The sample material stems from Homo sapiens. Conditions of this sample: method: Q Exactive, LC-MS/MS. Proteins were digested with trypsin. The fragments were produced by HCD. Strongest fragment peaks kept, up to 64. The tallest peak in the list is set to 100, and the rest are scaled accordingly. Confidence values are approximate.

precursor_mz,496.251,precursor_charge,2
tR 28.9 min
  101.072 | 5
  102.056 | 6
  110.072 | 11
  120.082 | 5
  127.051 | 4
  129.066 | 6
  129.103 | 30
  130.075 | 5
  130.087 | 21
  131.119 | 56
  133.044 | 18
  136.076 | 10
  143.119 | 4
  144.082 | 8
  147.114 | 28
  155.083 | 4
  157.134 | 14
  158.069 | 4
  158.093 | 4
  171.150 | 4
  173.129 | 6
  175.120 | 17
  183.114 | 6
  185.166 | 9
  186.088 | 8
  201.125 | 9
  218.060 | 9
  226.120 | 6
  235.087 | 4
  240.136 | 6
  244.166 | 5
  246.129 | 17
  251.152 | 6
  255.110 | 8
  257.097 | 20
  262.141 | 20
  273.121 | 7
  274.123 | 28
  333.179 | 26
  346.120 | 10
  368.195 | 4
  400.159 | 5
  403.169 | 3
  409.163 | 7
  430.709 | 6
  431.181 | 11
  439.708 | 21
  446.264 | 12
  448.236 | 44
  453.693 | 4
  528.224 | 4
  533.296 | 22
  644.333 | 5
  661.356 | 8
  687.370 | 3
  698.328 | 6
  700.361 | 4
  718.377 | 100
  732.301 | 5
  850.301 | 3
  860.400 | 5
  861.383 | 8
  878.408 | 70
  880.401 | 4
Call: IC(+57.02)GQSLAN(+0.98)K
Chance of being right: 99%
Chemical formula: C40H70N12O15S | Theoretical neutral mass: 990.4804 Da | Intensity explained: 62% | Protein match: Flavin-containing monooxygenase 5 (FMO5, P49326) | Position in protein: 247-255 | Species: Homo sapiens | Observed mass: 990.487 Da | Residues whose order the peaks leave open: none
Fragment annotation: imm Q = 101.07; y(1)-H2O = 129.10; y(1)-NH3 = 130.09; imm C(cam) = 133.04; y(1) = 147.11; GQ-CO internal = 158.09; SL-CO internal = 173.13; SL-H2O internal = 183.11; GQ internal = 186.09; SL internal = 201.13; C(+57.02)G internal = 218.06; a(2) = 246.13; GQS-H2O internal = 255.11; y(2) = 262.14; GQS internal = 273.12; b(2) = 274.12; y(3) = 333.18; C(+57.02)GQ internal = 346.12; y(8)++ = 439.71; y(4) = 446.26; b(5)-H2O = 528.22; y(5) = 533.30; y(6)-NH3 = 644.33; y(6) = 661.36; y(7)-H2O = 700.36; y(7) = 718.38; y(8)-H2O = 860.40; y(8)-NH3 = 861.38; y(8) = 878.41